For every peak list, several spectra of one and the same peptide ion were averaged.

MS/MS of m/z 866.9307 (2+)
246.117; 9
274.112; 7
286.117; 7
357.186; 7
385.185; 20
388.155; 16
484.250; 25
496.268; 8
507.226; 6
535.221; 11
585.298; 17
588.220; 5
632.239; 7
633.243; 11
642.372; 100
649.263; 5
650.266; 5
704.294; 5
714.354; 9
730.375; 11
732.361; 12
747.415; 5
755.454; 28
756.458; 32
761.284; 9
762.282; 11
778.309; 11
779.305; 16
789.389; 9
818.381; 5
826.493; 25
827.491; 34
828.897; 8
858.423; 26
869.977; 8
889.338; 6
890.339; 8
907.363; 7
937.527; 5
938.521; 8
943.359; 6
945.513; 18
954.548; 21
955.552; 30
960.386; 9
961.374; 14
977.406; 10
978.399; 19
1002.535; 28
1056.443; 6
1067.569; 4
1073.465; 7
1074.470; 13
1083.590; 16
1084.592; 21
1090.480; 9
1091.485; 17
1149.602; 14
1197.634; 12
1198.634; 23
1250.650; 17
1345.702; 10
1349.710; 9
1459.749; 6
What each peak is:
mz,ion
642.372,y6+
755.454,y7+
826.493,y8+
954.548,y9+
1083.590,y10+
1198.634,y11+
1345.702,y12+
1459.749,y13+
730.375,y13++
274.112,b2+
388.155,b3+
535.221,b4+
650.266,b5+
779.305,b6+
907.363,b7+
978.399,b8+
1091.485,b9+
937.527,y9-NH3+
632.239,b5-H2O+
633.243,b5-NH3+
761.284,b6-H2O+
762.282,b6-NH3+
889.338,b7-H2O+
890.339,b7-NH3+
960.386,b8-H2O+
961.374,b8-NH3+
1073.465,b9-H2O+
1074.470,b9-NH3+
246.117,a2+
858.423,parent-NH3++
1084.592,y10+ iso1
Possible peptides:
* SWNFN[Deamidated]EQALPADLVK | more likely than not, 75%
* SWNFNEQ[Deamidated]ALPADLVK | less likely, 20%
The fragments leave the site open.

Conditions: The biological material was derived from Zea mays. MS/MS fragmentation: CID.